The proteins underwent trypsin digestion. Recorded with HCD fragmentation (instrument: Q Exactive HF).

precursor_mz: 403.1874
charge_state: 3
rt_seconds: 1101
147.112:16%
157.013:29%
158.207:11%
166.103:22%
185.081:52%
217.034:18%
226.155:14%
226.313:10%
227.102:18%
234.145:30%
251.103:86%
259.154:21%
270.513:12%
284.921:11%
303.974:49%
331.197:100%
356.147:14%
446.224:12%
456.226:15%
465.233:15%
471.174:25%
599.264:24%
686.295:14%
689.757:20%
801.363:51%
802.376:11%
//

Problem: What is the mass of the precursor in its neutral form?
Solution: 1206.540 Da, obtained as 3 × (m/z − 1.00728).

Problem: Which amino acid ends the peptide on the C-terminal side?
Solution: K, lysine.

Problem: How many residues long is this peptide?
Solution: Residue count: 10.

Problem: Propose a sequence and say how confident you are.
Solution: DYKPEEDPSK (confidence 99%)

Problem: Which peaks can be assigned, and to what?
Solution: 331.197 -> y3, 251.103 -> a2, 801.363 -> y7, 234.145 -> y2, 471.174 -> int PEED, 166.103 -> y3++, 227.102 -> int PE, 147.112 -> y1, 465.233 -> y8++, 456.226 -> y8-H2O++, 356.147 -> int PEE, 686.295 -> y6-H2O, 226.155 -> int KP, 446.224 -> y4

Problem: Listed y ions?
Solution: y1, y2, y3, y4, y7 and y8.

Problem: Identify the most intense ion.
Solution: The signal at m/z 331.197 is annotated y3: the last 3 residues (PSK), charge 1+.

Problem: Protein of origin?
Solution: Phosphatidylinositol transfer protein alpha isoform (pitpnab, A0A8M1RHH5), residues 152 to 161.